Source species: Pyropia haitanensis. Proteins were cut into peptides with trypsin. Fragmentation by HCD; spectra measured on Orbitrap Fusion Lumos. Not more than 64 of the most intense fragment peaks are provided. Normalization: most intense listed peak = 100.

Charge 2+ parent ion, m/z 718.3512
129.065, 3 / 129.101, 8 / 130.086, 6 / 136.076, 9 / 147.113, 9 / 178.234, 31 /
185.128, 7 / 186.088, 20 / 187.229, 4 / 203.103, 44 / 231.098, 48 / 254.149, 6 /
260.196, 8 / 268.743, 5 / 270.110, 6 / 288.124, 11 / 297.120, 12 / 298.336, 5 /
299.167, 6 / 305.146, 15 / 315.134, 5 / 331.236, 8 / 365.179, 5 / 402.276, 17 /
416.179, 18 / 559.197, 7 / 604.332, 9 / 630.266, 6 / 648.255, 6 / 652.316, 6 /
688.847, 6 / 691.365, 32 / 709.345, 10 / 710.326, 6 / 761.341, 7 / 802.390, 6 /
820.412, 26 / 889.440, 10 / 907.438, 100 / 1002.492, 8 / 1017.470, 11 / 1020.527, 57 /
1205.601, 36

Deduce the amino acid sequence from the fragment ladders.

For precursor m/z 718.3512 and charge 2+: neutral mass 1434.688 Da.

y series | from C-terminus | start H2O + H+ (19.018):
y1 147.113: +128.095 = K
y2 260.196: +113.083 = L/I
y3 331.236: +71.040 = A
y4 402.276: +71.040 = A
y6 604.332: +202.056 = a gap (could be D + S, in either order)
y7 691.365: +87.033 = S
y8 820.412: +129.047 = E
y9 907.438: +87.026 = S
y10 1020.527: +113.089 = L/I
y12 1205.601: +185.074 = a gap (could be A + N, or G + Q, in either order)
Between the last y ion and the whole peptide (MH+): 230.09 = a gap (could be E + T, or M + V, in either order)

b ladder (N-terminus first), start = proton (1.007):
b2 231.098: +230.091 = a gap (could be E + T, or M + V, in either order)
b3 288.124: +57.026 = G
b4 416.179: +128.055 = Q

Partial sequence: <gap 230.091>GQLSES<gap 202.056>AALK. Each L may be isoleucine.

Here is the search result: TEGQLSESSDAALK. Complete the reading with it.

The gap of 230.091 is TE, calculated 230.090.
The gap of 202.056 is SD, calculated 202.059.
Peptide mass: 1434.684 Da (calculated).

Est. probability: 0.99
Marked peaks:
129.101 → y1-H2O
130.086 → y1-NH3
147.113 → y1
185.128 → internal-AL
186.088 → internal-GQ
203.103 → a2
231.098 → b2
260.196 → y2
270.110 → b3-H2O
288.124 → b3
297.120 → internal-EGQ-H2O
315.134 → internal-EGQ
331.236 → y3
402.276 → y4
416.179 → b4
604.332 → y6
691.365 → y7
709.345 → p-H2O++
802.390 → y8-H2O
820.412 → y8
889.440 → y9-H2O
907.438 → y9
1020.527 → y10
1205.601 → y12